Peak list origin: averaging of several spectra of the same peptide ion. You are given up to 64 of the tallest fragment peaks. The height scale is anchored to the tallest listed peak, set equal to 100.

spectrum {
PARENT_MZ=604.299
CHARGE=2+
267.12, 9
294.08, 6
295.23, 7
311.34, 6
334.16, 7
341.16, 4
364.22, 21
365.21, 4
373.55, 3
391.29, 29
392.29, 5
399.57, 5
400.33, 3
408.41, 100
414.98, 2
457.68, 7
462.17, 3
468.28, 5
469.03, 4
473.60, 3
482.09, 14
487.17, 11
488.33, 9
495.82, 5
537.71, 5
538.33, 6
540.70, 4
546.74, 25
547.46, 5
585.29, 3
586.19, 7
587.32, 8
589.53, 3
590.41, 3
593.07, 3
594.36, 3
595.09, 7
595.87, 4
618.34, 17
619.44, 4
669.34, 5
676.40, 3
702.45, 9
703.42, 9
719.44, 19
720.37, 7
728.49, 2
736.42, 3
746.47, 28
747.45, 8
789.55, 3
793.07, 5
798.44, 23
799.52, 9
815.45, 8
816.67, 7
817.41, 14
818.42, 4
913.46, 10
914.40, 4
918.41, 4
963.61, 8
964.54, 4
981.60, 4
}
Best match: FFS(ph)KLNPFK, 99%
Molecular formula: C57H83N12O15P; Monoisotopic mass: 1206.5838 Da; Matched intensity: 57%; Cleavages seen: 4 of 8; Residues the ladder does not order: L5-N6, P7-K9
Assignments:
y7-H3PO4 2+: 408.41
y3: 391.29
y6: 746.47
b3-H3PO4: 364.22
b6-H3PO4: 719.44
y5: 618.34
b6: 817.41
y8-H3PO4 2+ or b8-H3PO4 2+: 482.09
y7: 913.46
a2: 267.12
b8-H3PO4: 963.61
y6 isotope: 747.45
y7-H3PO4: 815.45
b6-H3PO4 isotope: 720.37
b2: 295.23
y3 isotope: 392.29
b6 isotope: 818.42
b8-H3PO4 isotope: 964.54
b3-H3PO4 isotope: 365.21
y5 isotope: 619.44
b3: 462.17
y6-H2O: 728.49

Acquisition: The sample material stems from Plasmodium falciparum. The peptide ions were fragmented by CID. Fragments were measured at unit resolution, so match them within 0.5 m/z.